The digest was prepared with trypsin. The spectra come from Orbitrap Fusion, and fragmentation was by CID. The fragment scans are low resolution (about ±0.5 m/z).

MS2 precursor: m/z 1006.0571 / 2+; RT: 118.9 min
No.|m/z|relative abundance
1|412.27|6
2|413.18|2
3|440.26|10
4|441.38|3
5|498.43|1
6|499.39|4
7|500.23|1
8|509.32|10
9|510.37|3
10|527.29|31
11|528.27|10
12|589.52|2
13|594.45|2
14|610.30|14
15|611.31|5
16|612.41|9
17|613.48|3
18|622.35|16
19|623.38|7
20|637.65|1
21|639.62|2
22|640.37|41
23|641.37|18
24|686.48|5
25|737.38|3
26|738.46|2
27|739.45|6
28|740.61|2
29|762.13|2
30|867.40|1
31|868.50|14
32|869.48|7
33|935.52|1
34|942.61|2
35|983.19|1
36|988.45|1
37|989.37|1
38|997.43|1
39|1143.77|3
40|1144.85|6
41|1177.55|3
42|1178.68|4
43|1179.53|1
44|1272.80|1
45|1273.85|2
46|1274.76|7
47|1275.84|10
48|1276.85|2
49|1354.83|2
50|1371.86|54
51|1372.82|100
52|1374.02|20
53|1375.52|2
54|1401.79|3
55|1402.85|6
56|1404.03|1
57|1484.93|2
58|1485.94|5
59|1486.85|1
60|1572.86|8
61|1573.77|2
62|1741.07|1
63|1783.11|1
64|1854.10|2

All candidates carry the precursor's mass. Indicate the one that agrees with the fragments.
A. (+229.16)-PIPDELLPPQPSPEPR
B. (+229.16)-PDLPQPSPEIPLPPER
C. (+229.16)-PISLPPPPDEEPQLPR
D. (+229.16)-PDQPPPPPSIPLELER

(C)

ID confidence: almost certain
Fragment ions: 412.27 [a2]; 440.26 [b2]; 441.38 [b2 isotope]; 499.39 [a3]; 509.32 [b3-H2O]; 510.37 [b3-H2O isotope]; 527.29 [b3]; 528.27 [b3 isotope]; 589.52 [y10++]; 610.30 [y5]; 611.31 [y5 isotope]; 612.41 [a4]; 622.35 [b4-H2O]; 623.38 [b4-H2O isotope]; 640.37 [b4]; 641.37 [b4 isotope]; 686.48 [y12++]; 737.38 [b5]; 738.46 [b5 isotope]; 739.45 [y6]; 740.61 [y6 isotope]; 868.50 [y7]; 869.48 [y7 isotope]; 1143.77 [b9]; 1177.55 [y10]; 1272.80 [b10]; 1274.76 [y11]; 1371.86 [y12]; 1401.79 [b11]